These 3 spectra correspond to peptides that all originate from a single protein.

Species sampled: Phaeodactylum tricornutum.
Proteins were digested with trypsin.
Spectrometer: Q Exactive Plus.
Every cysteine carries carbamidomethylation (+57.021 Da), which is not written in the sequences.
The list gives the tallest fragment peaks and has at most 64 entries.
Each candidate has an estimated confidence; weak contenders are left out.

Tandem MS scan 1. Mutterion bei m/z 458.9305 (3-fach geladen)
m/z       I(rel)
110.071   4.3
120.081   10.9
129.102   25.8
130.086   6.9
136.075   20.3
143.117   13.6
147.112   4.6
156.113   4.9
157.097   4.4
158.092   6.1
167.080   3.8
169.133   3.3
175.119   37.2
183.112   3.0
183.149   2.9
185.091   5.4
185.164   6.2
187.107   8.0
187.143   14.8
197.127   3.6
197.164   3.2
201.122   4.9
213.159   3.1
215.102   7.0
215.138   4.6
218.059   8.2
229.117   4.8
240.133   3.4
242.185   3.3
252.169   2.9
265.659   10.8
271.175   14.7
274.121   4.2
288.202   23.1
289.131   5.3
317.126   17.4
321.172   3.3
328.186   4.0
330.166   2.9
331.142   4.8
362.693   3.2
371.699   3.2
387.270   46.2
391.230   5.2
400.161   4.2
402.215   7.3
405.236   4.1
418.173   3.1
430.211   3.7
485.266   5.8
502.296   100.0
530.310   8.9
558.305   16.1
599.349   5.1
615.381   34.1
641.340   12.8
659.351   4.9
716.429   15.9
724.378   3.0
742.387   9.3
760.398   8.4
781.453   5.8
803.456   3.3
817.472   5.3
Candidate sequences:
  KLCGVTTLDVIR | firm, 99%
Annotated peaks:
- internal-GV-CO, 129.102
- internal-GV, 157.097
- y1-NH3, 158.092
- y1, 175.119
- internal-VT-H2O, 183.112
- internal-VI-CO, 185.164
- internal-DV-CO, 187.107
- internal-TL-CO, 187.143
- internal-TL-H2O, 197.127
- internal-VT, 201.122
- internal-VI, 213.159
- internal-DV, 215.102
- internal-TL, 215.138
- internal-CG, 218.059
- internal-LD, 229.117
- b2, 242.185
- y2-NH3, 271.175
- internal-LC, 274.121
- y2, 288.202
- internal-CGV, 317.126
- b6-H2O++, 321.172
- internal-LDV, 328.186
- internal-TLD, 330.166
- internal-LCG, 331.142
- b7-H2O++, 371.699
- y3, 387.270
- b3, 402.215
- internal-CGVT, 418.173
- internal-LCGV, 430.211
- y4-NH3, 485.266
- y4, 502.296
- a5, 530.310
- b5, 558.305
- y5, 615.381
- b6-H2O, 641.340
- b6, 659.351
- y6, 716.429
- b7-H2O, 742.387
- b7, 760.398
- y7, 817.472

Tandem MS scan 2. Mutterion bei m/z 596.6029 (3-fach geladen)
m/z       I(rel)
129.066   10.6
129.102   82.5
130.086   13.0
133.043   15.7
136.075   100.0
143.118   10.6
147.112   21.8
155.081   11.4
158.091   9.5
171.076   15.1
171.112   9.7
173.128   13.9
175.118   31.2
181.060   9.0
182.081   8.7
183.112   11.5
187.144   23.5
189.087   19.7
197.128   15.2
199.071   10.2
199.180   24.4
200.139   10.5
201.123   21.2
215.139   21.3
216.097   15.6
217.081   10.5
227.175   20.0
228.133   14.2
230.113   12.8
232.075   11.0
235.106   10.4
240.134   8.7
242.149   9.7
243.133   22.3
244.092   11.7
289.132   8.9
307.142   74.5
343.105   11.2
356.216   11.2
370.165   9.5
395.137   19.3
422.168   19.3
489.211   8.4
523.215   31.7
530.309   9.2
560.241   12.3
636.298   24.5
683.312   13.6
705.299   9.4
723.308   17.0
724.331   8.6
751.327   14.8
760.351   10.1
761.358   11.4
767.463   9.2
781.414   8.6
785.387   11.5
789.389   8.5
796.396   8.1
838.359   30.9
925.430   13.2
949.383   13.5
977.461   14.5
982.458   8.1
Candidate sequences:
  VTQCAYVQSDLTDCK | firm, 99%
Annotated peaks:
- y1-H2O, 129.102
- y1-NH3, 130.086
- Imm-C(cam), 133.043
- Imm-Y, 136.075
- y1, 147.112
- a2, 173.128
- b2-H2O, 183.112
- b2, 201.123
- y2-H2O, 289.132
- y2, 307.142
- internal-CAY, 395.137
- y3, 422.168
- b4, 489.211
- y4, 523.215
- y5, 636.298
- b6-H2O, 705.299
- b6, 723.308
- y6, 751.327
- y7, 838.359
- y8-NH3, 949.383

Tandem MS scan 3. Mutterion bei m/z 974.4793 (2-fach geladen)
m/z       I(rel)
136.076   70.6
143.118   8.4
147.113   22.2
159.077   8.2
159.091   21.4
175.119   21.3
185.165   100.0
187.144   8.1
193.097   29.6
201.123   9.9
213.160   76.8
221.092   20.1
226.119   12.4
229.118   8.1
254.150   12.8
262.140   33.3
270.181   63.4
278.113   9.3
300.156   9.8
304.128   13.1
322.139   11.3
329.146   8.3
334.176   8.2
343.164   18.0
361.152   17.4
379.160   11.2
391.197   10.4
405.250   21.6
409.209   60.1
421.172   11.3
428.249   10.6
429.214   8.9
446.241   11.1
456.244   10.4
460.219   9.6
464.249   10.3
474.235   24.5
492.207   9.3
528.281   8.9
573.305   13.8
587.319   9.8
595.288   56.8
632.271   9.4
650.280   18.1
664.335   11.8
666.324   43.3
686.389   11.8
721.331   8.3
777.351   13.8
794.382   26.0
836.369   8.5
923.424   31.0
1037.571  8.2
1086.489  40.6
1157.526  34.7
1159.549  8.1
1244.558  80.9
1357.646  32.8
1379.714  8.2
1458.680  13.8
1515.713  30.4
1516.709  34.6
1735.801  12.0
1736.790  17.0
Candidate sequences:
  VLGYGTLSAYEQAWFDK | firm, 99%
Annotated peaks:
- Imm-Y, 136.076
- y1, 147.113
- internal-GT, 159.077
- Imm-W, 159.091
- a2, 185.165
- internal-GY-CO, 193.097
- internal-LS, 201.123
- b2, 213.160
- internal-GY, 221.092
- y2, 262.140
- b3, 270.181
- internal-GYG, 278.113
- internal-YGT-H2O, 304.128
- internal-YGT, 322.139
- internal-EQA, 329.146
- internal-LGY, 334.176
- internal-GYGT, 379.160
- y3-H2O, 391.197
- y3, 409.209
- internal-YEQ, 421.172
- internal-AYEQ, 492.207
- b6-H2O, 573.305
- y4, 595.288
- y5, 666.324
- b7-H2O, 686.389
- y12-NH3++, 721.331
- y6-NH3, 777.351
- y6, 794.382
- y7, 923.424
- y8, 1086.489
- y9, 1157.526
- y10, 1244.558
- y11, 1357.646
- y12, 1458.680
- y13, 1515.713
- y13 M+1, 1516.709
- y15, 1735.801
- y15 M+1, 1736.790

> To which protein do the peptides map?
malate dehydrogenase (PTTT1_LOCUS33336, A0A8J9SQU9).

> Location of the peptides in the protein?
KLCGVTTLDVIR (104-115), VTQCAYVQSDLTDCK (209-223), VLGYGTLSAYEQAWFDK (239-255).

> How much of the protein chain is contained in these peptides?
44 of its 273 residues (16%).